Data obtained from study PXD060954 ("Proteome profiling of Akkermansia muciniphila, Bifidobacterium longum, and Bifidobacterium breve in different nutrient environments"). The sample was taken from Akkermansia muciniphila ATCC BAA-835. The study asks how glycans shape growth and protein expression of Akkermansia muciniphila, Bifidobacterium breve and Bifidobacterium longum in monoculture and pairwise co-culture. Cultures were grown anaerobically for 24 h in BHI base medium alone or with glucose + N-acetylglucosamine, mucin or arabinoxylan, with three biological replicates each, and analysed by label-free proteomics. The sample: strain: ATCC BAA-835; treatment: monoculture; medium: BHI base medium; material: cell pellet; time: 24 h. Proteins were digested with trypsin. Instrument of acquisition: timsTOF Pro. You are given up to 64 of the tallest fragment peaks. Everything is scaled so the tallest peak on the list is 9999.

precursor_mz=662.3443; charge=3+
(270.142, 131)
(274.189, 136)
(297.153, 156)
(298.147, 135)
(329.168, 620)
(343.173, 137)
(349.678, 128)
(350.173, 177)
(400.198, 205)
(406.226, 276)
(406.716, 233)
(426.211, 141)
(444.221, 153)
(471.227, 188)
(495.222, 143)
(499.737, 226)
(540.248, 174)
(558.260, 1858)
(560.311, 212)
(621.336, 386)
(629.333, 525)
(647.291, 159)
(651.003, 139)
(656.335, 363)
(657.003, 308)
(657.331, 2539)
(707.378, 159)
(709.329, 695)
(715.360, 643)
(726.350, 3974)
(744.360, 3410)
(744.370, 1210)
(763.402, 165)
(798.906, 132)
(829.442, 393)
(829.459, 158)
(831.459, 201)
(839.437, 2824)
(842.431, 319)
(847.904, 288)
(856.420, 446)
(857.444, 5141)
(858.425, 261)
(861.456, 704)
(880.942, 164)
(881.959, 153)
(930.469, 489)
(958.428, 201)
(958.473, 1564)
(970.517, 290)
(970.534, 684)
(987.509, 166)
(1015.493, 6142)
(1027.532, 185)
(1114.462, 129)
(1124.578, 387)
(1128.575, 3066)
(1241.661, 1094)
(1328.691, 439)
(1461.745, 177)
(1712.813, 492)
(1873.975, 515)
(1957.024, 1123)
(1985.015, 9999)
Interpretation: RGETNVSLLGN[-17.0265]PGFAQSVR, 75%; something else, 25%
Observed mass: 1984.011 Da
Matched peaks: y2 at 274.189 | y5 at 560.311 | y6 at 707.378 | y8 at 861.456 | y9 at 958.473 | y10 at 1015.493 | y11 at 1128.575 | y12 at 1241.661 | y12++ at 621.336 | y13 at 1328.691 | b3 at 343.173 | b4 at 444.221 | b5 at 558.260 | b6 at 657.331 | b6++ at 329.168 | b7 at 744.360 | b8 at 857.444 | b9 at 970.534 | b11 at 1124.578 | b17++ at 856.420 | y9-NH3++ at 471.227 | y10-NH3++ at 499.737 | b4-H2O at 426.211 | b5-H2O at 540.248 | b7-H2O at 726.350 | b8-H2O at 839.437 | b17-NH3++ at 847.904 | a6 at 629.333 | parent-H2O+++ at 656.335 | parent at 1985.015